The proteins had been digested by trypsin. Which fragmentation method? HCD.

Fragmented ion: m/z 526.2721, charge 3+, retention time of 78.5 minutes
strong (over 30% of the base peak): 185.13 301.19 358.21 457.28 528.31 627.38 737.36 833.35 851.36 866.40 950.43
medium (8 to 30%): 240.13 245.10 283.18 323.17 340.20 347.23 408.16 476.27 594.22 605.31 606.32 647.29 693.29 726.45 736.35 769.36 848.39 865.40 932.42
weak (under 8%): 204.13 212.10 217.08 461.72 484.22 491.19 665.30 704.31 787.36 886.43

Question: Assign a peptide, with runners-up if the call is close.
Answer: EKPM(ox)YGEVVAVGPGK
Match confidence: very strong

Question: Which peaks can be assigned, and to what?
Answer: 358.21 -> y4; 528.31 -> y6; 457.28 -> y5; 301.19 -> y3; 627.38 -> y7; 950.43 -> b8; 851.36 -> b7; 833.35 -> b7-H2O; 932.42 -> b8-H2O; 594.22 -> internal PM(ox)YGE; 245.10 -> internal PM(ox); 693.29 -> internal PM(ox)YGEV; 240.13 -> b2-H2O; 408.16 -> internal PM(ox)Y; 726.45 -> y8; 340.20 -> y4-H2O; 647.29 -> b5-H2O; 283.18 -> y3-H2O; 886.43 -> b8-CH4SO; 212.10 -> internal GPG; 704.31 -> b6-H2O; 484.22 -> b4-H2O; 204.13 -> y2; 787.36 -> b7-CH4SO; 665.30 -> b5
Apparently also in the isolation window: ALEMEESLK (2+), giving 185.13 -> b2; 347.23 -> y3; 476.27 -> y4; 605.31 -> y5; 736.35 -> y6; 865.40 -> y7